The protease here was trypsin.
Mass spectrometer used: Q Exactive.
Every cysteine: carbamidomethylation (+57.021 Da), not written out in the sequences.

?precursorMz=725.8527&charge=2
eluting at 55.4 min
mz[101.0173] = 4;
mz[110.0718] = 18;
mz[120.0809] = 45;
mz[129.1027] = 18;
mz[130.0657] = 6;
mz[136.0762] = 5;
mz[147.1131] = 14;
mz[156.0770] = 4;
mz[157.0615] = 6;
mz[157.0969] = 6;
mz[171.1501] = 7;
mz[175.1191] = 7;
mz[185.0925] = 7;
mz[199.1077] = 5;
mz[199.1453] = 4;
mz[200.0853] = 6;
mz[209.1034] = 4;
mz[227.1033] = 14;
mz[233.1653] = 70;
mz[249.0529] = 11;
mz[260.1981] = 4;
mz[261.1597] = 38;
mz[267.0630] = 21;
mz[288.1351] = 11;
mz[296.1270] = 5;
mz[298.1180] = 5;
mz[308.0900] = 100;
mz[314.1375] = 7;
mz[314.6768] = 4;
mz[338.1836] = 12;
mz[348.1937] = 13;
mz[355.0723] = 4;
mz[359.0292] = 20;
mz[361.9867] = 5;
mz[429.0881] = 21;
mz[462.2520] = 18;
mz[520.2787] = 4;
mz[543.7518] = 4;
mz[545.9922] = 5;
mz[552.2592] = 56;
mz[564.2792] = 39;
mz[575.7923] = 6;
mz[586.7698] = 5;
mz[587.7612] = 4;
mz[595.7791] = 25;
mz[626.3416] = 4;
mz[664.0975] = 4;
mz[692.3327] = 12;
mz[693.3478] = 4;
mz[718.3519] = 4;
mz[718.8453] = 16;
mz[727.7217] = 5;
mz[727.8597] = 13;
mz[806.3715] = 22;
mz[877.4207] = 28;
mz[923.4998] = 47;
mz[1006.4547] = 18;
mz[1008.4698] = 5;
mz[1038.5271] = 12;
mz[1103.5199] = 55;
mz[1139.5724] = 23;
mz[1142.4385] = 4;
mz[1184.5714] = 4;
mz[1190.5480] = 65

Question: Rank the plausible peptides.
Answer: FISPEANQPEYR
Est. probability: 99%

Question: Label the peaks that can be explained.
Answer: 120.0809 is imm. F, 136.0762 is imm. Y, 157.0969 is int SP-CO, 175.1191 is y1, 185.0925 is int SP, 199.1077 is int PE-CO, 227.1033 is int PE, 233.1653 is a2, 261.1597 is b2, 296.1270 is int SPE-H2O, 314.1375 is int SPE, 338.1836 is y2, 348.1937 is b3, 543.7518 is y9-NH3 2+, 552.2592 is y9 2+, 564.2792 is y4, 586.7698 is y10-H2O 2+, 595.7791 is y10 2+, 692.3327 is y5, 806.3715 is y6, 877.4207 is y7, 1006.4547 is y8, 1103.5199 is y9, 1190.5480 is y10

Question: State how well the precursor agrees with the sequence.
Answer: The theoretical m/z is 725.8517, which gives an error of +1.4 ppm.

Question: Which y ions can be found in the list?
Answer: y1, y2, y4, y5, y6, y7, y8, y9 and y10.